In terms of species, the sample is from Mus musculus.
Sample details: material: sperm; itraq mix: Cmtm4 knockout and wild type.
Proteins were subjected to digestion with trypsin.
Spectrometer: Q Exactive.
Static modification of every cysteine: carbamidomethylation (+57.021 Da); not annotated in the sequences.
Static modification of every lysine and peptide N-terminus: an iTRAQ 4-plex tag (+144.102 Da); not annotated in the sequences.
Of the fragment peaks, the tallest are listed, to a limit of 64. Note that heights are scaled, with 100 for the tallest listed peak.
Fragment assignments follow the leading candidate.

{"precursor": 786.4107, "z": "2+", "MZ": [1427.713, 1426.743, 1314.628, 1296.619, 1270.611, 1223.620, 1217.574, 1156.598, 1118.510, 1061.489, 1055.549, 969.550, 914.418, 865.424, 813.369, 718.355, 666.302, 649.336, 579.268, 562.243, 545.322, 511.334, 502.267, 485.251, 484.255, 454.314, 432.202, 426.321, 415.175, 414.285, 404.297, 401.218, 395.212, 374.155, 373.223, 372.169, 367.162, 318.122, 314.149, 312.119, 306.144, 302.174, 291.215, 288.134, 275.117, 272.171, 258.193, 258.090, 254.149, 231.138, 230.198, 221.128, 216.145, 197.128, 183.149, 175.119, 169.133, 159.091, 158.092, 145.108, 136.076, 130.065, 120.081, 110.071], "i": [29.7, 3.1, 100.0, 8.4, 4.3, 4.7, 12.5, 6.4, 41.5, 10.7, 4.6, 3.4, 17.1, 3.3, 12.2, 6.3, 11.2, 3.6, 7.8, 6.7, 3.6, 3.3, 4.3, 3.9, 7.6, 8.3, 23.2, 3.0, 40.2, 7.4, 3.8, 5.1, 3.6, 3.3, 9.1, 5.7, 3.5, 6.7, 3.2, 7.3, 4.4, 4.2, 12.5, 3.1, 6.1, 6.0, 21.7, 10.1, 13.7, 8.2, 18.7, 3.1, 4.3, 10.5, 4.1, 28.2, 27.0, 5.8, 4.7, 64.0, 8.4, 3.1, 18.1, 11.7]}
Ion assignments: 175.119 -> y1 | 432.202 -> y3 | 579.268 -> y4 | 666.302 -> y5 | 813.369 -> y6 | 914.418 -> y7 | 1061.489 -> y8 | 1118.510 -> y9 | 1217.574 -> y10 | 1314.628 -> y11 | 258.193 -> b1 | 454.314 -> b3 | 511.334 -> b4 | 158.092 -> y1-NH3 | 318.122 -> y2-NH3 | 415.175 -> y3-NH3 | 562.243 -> y4-NH3 | 1296.619 -> y11-H2O | 230.198 -> a1 | 426.321 -> a3 | 169.133 -> int(PV-CO) | 197.128 -> int(PV) | 254.149 -> int(PVG) | 258.090 -> int(PC) | 288.134 -> int(GFT-H2O) | 306.144 -> int(GFT) | 401.218 -> int(PVGF) | 502.267 -> int(PVGFT) | 649.336 -> int(PVGFTF) | 120.081 -> Imm-F | 145.108 -> cleaved tag
Proposed sequence: LPVGFTFSFPCR
How sure: very high, 99%
Runners-up: none
Molecular formula: C72[13C]3H110N17[15N]O17S; Mass error: -1.2 ppm; Share of listed intensity explained: 73%; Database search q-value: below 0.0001; Order not shown by the fragments: P10-C11